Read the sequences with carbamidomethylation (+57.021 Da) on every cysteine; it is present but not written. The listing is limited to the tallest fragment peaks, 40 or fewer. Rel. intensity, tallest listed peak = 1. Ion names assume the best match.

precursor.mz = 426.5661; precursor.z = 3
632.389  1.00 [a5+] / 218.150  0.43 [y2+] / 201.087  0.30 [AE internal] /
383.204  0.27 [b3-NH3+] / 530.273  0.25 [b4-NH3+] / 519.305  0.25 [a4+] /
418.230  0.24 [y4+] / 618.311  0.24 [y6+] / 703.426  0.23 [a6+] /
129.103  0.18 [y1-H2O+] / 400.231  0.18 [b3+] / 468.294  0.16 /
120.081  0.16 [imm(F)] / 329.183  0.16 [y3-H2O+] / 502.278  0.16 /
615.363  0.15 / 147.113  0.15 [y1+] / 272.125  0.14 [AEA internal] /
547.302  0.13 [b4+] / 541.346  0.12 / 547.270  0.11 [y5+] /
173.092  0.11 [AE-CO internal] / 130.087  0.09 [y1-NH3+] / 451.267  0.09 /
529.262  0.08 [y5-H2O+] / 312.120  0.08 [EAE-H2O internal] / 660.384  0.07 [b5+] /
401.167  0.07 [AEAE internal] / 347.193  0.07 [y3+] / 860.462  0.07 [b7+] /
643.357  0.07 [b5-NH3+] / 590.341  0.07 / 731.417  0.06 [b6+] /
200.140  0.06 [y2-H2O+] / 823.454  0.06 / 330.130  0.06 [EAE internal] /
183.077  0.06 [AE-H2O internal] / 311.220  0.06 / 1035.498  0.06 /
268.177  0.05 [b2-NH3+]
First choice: KRDFLAEAEAK - 99%
Mass error: -0.8 ppm
Share of listed intensity explained: 86%
Bond coverage: 8 of 10
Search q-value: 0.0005
Protein: Large ribosomal subunit protein uL3 (rpl-3, P50880)
Protein positions: 390-400
Peptide ends: one end was not made by the enzyme

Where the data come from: Sample organism: Caenorhabditis elegans. Cleaved with chymotrypsin.